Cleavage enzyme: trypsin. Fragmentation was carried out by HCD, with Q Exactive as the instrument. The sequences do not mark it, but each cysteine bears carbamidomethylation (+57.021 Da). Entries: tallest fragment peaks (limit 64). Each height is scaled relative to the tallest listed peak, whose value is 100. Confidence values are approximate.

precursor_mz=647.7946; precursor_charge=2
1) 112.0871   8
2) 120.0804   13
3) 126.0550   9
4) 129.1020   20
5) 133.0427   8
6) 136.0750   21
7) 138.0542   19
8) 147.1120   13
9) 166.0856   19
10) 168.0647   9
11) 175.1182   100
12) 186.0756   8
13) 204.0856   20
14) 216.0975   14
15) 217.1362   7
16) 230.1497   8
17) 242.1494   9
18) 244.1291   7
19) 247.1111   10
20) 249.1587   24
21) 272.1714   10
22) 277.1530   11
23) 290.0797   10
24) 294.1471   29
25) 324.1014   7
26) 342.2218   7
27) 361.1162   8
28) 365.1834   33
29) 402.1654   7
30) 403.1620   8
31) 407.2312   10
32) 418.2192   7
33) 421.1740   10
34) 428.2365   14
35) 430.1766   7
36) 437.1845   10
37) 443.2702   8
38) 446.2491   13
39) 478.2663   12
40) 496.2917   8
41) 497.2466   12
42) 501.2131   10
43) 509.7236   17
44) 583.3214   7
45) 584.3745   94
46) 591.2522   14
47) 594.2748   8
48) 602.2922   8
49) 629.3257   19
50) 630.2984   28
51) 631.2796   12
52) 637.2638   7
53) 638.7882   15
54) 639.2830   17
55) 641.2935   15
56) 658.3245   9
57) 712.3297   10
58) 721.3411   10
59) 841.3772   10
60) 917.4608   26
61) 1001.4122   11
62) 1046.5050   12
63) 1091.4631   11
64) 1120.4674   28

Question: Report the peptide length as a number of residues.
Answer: It contains 10 residues.

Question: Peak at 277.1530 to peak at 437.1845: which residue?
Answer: With a residue mass of 160.0306, cysteine (C) with carbamidomethylation matches the gap of 160.0315.

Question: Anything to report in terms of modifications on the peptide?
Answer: Modifications to report: none.

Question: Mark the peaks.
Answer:
  175.12 y1
  446.25 y3
  658.32 y5
  365.18 y6++
  509.72 y8++
  591.25 y9++
  277.15 b2
  437.18 b3
  637.26 b5
  1120.47 b9
  428.24 y3-H2O
  641.29 y5-NH3
  712.33 y6-NH3
  841.38 y7-NH3
  1001.41 y8-NH3
  501.21 y8-NH3++
  249.16 a2
  638.79 precursor-H2O++
  639.28 precursor-NH3++
  361.12 internal-CEA
  112.09 R-NH3 immonium
  133.04 C(cam) immonium
  136.08 Y immonium

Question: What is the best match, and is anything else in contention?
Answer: LYCEAPDRDR (confidence 0.99)

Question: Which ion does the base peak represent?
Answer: Assignment for m/z 175.1182: y1, i.e. the last residue (R), charge 1+.

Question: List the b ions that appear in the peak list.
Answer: b2, b3, b5 and b9.

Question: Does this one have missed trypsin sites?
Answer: After R8; 1 in total.

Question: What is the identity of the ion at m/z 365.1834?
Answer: m/z 365.1834: y6++, the last 6 residues (APDRDR), charge 2+.